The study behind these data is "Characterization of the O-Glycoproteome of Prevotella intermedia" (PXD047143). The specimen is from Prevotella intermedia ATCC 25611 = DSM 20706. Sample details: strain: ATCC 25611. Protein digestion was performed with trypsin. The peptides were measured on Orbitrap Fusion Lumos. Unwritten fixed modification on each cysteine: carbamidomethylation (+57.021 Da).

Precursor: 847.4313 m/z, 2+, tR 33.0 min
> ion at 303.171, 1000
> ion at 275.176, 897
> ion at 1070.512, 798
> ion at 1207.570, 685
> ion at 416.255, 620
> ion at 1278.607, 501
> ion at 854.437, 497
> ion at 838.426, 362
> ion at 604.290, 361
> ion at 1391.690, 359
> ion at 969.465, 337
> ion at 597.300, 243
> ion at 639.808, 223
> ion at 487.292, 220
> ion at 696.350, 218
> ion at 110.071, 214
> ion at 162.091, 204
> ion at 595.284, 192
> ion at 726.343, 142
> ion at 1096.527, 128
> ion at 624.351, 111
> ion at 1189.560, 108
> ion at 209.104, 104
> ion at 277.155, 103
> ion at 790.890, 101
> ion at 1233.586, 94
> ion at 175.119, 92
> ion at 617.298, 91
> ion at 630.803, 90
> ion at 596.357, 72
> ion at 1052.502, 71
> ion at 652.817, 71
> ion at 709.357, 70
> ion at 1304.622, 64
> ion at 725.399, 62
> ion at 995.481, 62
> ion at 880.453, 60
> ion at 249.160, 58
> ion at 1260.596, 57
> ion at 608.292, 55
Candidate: [+26.0157]-IYLAHTDKESFTSR (prob. 75%)
Measured neutral mass: 1692.848 Da
Annotated peaks:
* 110.071 = Imm-H
* 175.119 = y1
* 209.104 = internal AH
* 249.160 = internal YL-CO
* 275.176 = a2
* 277.155 = internal YL
* 303.171 = b2
* 416.255 = b3
* 487.292 = b4
* 595.284 = y10-H2O++
* 596.357 = a5
* 597.300 = y5
* 604.290 = y10++
* 624.351 = b5
* 630.803 = y11-H2O++
* 639.808 = y11++
* 696.350 = y12++
* 725.399 = b6
* 726.343 = y6
* 838.426 = precursor-H2O++
* 854.437 = y7
* 969.465 = y8
* 1052.502 = y9-H2O
* 1070.512 = y9
* 1189.560 = y10-H2O
* 1207.570 = y10
* 1260.596 = y11-H2O
* 1278.607 = y11
* 1391.690 = y12